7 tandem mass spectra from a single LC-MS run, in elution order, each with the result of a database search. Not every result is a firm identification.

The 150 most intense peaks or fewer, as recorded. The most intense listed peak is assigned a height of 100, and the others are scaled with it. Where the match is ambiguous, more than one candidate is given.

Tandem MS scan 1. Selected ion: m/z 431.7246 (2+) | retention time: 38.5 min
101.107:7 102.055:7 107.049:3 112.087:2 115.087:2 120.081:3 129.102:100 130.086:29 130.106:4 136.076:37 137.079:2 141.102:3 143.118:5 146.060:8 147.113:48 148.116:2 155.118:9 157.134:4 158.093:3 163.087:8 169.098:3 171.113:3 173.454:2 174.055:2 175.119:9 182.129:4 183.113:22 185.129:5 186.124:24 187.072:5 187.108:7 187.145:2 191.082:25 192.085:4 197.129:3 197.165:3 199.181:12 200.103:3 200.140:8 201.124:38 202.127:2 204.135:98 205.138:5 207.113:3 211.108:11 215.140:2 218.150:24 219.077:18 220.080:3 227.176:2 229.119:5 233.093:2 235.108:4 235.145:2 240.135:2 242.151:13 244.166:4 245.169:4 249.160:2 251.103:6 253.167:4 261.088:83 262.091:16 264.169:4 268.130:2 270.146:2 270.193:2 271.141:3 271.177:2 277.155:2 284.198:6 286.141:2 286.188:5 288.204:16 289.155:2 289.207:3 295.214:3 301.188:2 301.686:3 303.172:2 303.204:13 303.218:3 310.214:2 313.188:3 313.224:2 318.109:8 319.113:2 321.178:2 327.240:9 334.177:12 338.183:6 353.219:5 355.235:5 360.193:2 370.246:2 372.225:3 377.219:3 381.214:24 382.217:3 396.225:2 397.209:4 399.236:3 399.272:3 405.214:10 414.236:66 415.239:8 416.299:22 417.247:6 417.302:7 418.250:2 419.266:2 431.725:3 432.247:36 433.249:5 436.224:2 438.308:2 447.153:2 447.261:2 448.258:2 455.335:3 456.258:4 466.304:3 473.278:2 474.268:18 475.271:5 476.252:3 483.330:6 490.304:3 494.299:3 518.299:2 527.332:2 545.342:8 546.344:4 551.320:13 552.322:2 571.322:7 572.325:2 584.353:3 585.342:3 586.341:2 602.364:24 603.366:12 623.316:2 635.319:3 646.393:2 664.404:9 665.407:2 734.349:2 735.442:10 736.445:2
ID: YN(-nh3)GEIRK [0.70]
Ion assignments: immonium K (101.107), immonium E (102.055), immonium R-NH3 (112.087), y1-H2O (129.102), y1-NH3 (130.086), y1-H2O iso1 (130.106), immonium Y (136.076), immonium Y iso1 (137.079), y1 (147.113), y1 iso1 (148.116), a2 (233.093), b2 (261.088), b2 iso1 (262.091), y4-H2O^2+ (264.169), y2-NH3 (286.188), y5^2+ (301.686), y2 (303.218), b3 (318.109), b3 iso1 (319.113), internal EIR (399.236), y3-NH3 (399.272), y3 (416.299), y3 iso1 (417.302), precursor^2+ (431.725), b4 (447.153), internal GEIR (456.258), y4-H2O (527.332), y4 (545.342), y4 iso1 (546.344), y5-H2O (584.353), y5-NH3 (585.342), y5-NH3 iso1 (586.341), y5 (602.364), y5 iso1 (603.366)

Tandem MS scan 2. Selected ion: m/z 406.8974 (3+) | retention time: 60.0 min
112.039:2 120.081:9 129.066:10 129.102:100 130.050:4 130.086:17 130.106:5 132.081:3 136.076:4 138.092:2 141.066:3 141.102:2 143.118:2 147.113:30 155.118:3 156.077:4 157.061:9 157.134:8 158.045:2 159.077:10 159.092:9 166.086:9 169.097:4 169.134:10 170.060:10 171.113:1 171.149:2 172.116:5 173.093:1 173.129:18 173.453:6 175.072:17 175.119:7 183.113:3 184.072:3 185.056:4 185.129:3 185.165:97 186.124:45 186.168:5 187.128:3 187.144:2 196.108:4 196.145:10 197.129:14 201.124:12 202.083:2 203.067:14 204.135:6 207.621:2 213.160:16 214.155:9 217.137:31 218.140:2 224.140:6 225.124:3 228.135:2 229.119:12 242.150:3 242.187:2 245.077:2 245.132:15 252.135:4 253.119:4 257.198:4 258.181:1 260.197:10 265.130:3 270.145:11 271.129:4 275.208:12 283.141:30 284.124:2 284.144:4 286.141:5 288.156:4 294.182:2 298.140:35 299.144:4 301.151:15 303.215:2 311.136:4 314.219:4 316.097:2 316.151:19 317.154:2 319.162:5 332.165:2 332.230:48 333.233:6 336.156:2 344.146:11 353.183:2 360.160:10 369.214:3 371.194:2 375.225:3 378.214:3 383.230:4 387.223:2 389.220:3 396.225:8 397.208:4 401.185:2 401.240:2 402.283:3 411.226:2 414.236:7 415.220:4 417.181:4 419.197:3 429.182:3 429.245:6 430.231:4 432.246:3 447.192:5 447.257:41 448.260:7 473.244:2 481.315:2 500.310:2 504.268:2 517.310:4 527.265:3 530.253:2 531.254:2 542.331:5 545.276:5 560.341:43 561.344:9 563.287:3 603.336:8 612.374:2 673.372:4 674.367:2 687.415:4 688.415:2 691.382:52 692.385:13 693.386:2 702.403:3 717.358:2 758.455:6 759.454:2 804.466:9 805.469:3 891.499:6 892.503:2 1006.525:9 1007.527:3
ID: VIN(deam)SIMLDGKK [0.98]
Chemical formula: C53H95N13O17S | Theoretical neutral mass: 1217.6690 Da | Protein's organism: Fusobacterium nucleatum
Ion assignments: y1-H2O (129.102), y1-NH3 (130.086), y1-H2O iso1 (130.106), y1 (147.113), a2 (185.165), a2 iso1 (186.168), b2 (213.160), y2-H2O (257.198), y2-NH3 (258.181), y2 (275.208), internal LDG (286.141), internal IN(deam)S-H2O (298.140), internal IN(deam)S-H2O iso1 (299.144), internal DGK (301.151), y3-H2O (314.219), internal IN(deam)S (316.151), internal IN(deam)S iso1 (317.154), internal SIM (332.165), y3 (332.230), y3 iso1 (333.233), internal MLD (360.160), a4 (387.223), b4-H2O (397.208), internal LDGK (414.236), b4 (415.220), internal MLDG (417.181), y4-H2O (429.245), y4-NH3 (430.231), internal N(deam)SIM (447.192), y4 (447.257), y4 iso1 (448.260), internal IMLD (473.244), y5-H2O (542.331), y5 (560.341), y5 iso1 (561.344), y6-H2O (673.372), y6 (691.382), y6 iso1 (692.385), y6 iso2 (693.386), y7 (804.466), y7 iso1 (805.469), y8 (891.499), y8 iso1 (892.503), y9 (1006.525), y9 iso1 (1007.527)

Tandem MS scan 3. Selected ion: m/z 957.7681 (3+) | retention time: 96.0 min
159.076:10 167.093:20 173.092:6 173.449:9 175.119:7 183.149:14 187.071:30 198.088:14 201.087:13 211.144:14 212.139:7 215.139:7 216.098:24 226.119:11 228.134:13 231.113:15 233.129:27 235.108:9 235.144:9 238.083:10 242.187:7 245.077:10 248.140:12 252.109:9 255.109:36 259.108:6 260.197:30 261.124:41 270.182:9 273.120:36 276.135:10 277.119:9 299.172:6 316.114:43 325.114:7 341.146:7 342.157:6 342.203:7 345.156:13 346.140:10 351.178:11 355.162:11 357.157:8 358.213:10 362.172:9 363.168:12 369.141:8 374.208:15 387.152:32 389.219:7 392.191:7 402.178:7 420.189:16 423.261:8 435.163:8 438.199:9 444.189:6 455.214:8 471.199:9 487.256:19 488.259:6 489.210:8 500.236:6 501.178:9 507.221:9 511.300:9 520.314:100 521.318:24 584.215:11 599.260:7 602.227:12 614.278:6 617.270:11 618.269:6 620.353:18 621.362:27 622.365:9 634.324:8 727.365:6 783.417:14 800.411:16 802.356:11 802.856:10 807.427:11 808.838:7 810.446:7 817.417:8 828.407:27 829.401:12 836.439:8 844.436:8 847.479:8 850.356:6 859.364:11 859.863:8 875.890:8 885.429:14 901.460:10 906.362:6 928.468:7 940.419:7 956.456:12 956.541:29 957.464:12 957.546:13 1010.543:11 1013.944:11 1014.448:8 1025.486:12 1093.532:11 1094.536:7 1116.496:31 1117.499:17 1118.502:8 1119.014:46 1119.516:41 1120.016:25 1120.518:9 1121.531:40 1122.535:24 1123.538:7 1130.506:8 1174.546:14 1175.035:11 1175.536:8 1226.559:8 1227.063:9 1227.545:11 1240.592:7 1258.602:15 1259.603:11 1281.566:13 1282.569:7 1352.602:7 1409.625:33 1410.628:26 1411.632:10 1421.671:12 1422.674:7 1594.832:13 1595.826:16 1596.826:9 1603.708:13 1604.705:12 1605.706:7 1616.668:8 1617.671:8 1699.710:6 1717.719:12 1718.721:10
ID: GSQFSQPLFEFH(cam)GAC(cam)PGC(cam)GETPYIK [0.90]
Chemical formula: C128H183N33O39S2 | Theoretical neutral mass: 2870.2792 Da
Ion assignments: y2-H2O (242.187), b3-H2O (255.109), y2 (260.197), b3 (273.120), internal SQF-H2O (345.156), internal PLF (358.213), internal TPY (362.172), internal SQF (363.168), internal PYI (374.208), b4-H2O (402.178), b4 (420.189), y3 (423.261), internal EFH(cam) (471.199), internal PLFE (487.256), internal PLFE iso1 (488.259), b5-H2O (489.210), internal PGC(cam)GE (501.178), b5 (507.221), y4 (520.314), y4 iso1 (521.318), internal PGC(cam)GET (602.227), b6-H2O (617.270), internal FEFH(cam) (618.269), y5 (621.362), y5 iso1 (622.365), internal PLFEF (634.324), y14^2+ (802.356), y14^2+ iso1 (802.856), y7 (807.427), internal PLFEFH(cam) (828.407), b15^2+ (875.890), y16^2+ (940.419), y17^2+ (1013.944), y17^2+ iso1 (1014.448), a10 (1093.532), a10 iso1 (1094.536), y19^2+ (1119.014), y19^2+ iso1 (1119.516), y19^2+ iso2 (1120.016), y19^2+ iso3 (1120.518), b10 (1121.531), b10 iso1 (1122.535), b10 iso2 (1123.538), y21^2+ (1226.559), y21^2+ iso1 (1227.063), y11 (1281.566), y11 iso1 (1282.569), y12 (1352.602), y13 (1409.625), y13 iso1 (1410.628), y13 iso2 (1411.632), y14 (1603.708), y14 iso1 (1604.705), y14 iso2 (1605.706)

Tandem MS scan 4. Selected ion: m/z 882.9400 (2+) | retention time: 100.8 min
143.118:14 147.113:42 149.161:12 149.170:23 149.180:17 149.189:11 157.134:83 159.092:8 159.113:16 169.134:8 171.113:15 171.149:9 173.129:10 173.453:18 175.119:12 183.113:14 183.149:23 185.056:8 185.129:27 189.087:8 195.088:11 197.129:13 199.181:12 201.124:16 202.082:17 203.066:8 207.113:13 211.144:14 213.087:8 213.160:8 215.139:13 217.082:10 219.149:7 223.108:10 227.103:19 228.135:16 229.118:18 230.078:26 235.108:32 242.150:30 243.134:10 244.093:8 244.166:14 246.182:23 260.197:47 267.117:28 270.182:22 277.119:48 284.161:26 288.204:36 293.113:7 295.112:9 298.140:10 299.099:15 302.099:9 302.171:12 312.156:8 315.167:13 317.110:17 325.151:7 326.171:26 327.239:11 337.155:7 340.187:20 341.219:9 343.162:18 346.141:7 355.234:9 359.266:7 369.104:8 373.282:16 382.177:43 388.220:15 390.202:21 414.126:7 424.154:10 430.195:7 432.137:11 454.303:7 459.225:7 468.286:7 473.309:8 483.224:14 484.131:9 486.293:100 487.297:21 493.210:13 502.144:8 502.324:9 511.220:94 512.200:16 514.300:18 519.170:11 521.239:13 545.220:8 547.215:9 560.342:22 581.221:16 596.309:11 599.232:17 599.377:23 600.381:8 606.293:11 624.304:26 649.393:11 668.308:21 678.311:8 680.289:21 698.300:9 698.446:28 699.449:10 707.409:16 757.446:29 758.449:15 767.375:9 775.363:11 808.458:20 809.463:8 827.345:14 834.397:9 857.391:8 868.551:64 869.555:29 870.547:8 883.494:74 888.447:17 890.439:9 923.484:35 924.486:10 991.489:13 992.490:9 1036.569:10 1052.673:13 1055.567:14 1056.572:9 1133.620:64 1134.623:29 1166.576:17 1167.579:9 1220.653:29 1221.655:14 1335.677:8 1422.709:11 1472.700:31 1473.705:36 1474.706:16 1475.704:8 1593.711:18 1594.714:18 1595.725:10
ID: IN(deam)NSDSPIDTFSNIVK [0.55]; INN(deam)SDSPIDTFSNIVK [0.40]
The site of the modification is ambiguous.
Protein's organism: Fusobacterium nucleatum
Ion assignments under the best match: y1 (147.113), a2 (201.124), b2 (229.118), y2 (246.182), a3 (315.167), b3-H2O (325.151), b3 (343.162), y3 (359.266), b4 (430.195), y4 (473.309), b5 (545.220), y5 (560.342), y6 (707.409), y7 (808.458), y7 iso1 (809.463), y8 (923.484), y8 iso1 (924.486), y9 (1036.569), y10 (1133.620), y10 iso1 (1134.623), y11 (1220.653), y11 iso1 (1221.655), y12 (1335.677), y13 (1422.709)

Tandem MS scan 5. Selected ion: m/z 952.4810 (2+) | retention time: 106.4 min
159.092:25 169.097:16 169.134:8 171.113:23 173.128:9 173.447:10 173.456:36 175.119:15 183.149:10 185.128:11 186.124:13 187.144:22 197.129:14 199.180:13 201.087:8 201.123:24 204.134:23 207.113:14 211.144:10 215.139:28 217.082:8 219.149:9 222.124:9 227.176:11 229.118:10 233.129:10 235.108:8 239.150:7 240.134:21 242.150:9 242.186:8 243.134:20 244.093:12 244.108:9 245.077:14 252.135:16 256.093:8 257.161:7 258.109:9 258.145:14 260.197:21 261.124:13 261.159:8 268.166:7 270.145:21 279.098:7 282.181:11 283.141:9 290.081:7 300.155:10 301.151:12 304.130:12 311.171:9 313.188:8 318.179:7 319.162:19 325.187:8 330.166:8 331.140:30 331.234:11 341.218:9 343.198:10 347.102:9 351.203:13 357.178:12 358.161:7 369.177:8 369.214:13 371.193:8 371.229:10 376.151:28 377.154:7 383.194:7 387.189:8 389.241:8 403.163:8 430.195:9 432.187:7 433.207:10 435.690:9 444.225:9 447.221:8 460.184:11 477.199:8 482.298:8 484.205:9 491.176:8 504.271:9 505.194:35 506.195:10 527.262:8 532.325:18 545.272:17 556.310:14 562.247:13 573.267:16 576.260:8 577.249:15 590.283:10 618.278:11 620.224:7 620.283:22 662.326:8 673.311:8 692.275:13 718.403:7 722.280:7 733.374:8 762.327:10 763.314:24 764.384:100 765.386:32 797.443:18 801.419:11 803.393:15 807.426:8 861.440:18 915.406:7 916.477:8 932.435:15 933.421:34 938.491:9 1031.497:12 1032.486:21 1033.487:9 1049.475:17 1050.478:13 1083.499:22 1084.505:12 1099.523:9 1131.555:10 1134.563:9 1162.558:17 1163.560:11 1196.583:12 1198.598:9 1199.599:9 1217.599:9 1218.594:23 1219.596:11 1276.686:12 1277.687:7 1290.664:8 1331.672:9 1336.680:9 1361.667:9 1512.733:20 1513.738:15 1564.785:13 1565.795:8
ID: LESGWISVVGIADEEN(deam)GK [0.90]
Chemical formula: C83H130N20O31 | Theoretical neutral mass: 1902.9211 Da | Protein's organism: Fusobacterium nucleatum
Ion assignments: immonium W (159.092), y2-H2O (186.124), y2 (204.134), a2 (215.139), b2 (243.134), y3-H2O (301.151), y3 (319.162), b3 (330.166), b4-H2O (369.177), b4 (387.189), y4-H2O (430.195), a5 (545.272), b5 (573.267), y5 (577.249), y6 (692.275), y7 (763.314), y9-H2O (915.406), y9 (933.421), y10 (1032.486), y10 iso1 (1033.487), y11 (1131.555), y12 (1218.594), y12 iso1 (1219.596), y13 (1331.672)

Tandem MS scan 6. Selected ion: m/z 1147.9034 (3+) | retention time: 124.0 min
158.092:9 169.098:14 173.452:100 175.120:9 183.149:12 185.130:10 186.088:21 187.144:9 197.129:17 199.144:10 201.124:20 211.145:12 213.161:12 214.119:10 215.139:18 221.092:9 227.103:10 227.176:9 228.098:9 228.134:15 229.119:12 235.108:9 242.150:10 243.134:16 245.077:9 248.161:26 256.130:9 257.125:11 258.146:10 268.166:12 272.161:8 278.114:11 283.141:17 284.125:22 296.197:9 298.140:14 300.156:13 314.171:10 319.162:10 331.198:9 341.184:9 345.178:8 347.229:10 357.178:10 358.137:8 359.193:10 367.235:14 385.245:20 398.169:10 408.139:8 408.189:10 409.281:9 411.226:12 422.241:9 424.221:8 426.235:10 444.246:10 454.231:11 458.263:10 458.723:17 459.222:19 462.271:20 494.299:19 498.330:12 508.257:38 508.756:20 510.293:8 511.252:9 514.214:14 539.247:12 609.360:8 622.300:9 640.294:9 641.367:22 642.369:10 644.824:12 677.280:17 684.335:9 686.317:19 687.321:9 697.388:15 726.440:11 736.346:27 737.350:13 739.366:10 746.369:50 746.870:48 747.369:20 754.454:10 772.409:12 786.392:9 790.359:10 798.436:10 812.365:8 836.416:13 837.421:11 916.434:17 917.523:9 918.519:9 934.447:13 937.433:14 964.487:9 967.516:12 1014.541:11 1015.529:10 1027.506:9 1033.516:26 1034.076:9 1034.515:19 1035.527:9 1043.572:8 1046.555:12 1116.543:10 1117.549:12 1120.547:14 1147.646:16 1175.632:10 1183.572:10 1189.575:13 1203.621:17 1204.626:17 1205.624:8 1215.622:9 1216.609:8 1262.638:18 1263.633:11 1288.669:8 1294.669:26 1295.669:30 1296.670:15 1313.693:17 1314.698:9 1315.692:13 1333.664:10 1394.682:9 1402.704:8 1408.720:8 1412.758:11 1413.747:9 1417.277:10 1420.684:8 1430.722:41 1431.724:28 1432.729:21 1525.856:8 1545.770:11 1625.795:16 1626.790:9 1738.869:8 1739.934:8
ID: GLPPGPIC(cam)NPTVSSVNAAYNPADTEYLFFVTK isolated at M+2 [0.70]; GLPPGPIC(cam)NPTVSSVNAAYN(deam)PADTEYLFFVTK isolated at M+1 [0.10]
Either deamidation, or the instrument picked a heavier isotope.
Protein's organism: Fusobacterium nucleatum
Ion assignments under the best match: y2 (248.161), b3 (268.166), y3 (347.229), b5 (422.241), y4 (494.299), y5 (641.367), y5 iso1 (642.369), y6 (754.454), y7 (917.523), y7 iso1 (918.519), y8 (1046.555), a12 (1175.632), b12 (1203.621), b12 iso1 (1204.626), b12 iso2 (1205.624), y10 (1262.638), y10 iso1 (1263.633), y11 (1333.664), y12 (1430.722), y12 iso1 (1431.724), y12 iso2 (1432.729)

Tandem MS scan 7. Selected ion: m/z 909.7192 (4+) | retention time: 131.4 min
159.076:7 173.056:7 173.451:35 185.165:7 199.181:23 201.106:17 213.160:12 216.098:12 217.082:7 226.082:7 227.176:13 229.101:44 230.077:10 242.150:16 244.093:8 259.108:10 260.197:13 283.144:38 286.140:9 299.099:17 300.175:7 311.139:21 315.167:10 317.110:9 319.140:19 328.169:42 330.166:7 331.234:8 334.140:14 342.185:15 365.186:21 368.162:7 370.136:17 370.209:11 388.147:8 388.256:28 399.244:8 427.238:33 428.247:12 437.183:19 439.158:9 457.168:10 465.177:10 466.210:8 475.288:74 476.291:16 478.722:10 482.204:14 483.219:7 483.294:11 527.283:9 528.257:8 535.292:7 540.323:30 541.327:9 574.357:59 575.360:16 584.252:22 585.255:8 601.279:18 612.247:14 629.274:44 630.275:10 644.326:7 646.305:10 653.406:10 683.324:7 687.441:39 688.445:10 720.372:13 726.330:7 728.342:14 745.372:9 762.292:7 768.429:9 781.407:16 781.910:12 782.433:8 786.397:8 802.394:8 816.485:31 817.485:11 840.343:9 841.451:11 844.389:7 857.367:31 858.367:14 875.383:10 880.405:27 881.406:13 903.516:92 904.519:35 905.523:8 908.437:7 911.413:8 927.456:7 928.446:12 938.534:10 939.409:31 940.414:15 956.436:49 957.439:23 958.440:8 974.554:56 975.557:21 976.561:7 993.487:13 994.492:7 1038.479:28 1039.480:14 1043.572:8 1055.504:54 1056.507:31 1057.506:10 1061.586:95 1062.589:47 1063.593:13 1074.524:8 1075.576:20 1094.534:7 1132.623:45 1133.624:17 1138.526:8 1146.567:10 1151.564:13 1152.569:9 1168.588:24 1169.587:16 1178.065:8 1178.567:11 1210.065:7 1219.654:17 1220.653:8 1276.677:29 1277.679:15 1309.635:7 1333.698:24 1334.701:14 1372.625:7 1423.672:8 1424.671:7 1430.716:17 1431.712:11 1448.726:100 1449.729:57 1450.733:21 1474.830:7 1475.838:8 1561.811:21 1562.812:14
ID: LQQLIDAVGVENIPMIYTTITNNTIC(cam)GQAVSMK [0.85]
Chemical formula: C157H263N41O51S3 | Theoretical neutral mass: 3634.8409 Da
Ion assignments: b2 (242.150), y3 (365.186), b3 (370.209), b4 (483.294), y5 (535.292), y7 (720.372), y8 (880.405), y8 iso1 (881.406), b9 (938.534), y9 (993.487), y9 iso1 (994.492), y10 (1094.534), y13 (1423.672), y13 iso1 (1424.671)

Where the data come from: Organism of origin: Fusobacterium nucleatum subsp. nucleatum ATCC 23726. Sample details: strain: ATCC 23726; material: cells; genome: NZ_CP028109.1. Proteolytic enzyme: trypsin. MS instrument: Orbitrap Fusion | fragmentation: HCD.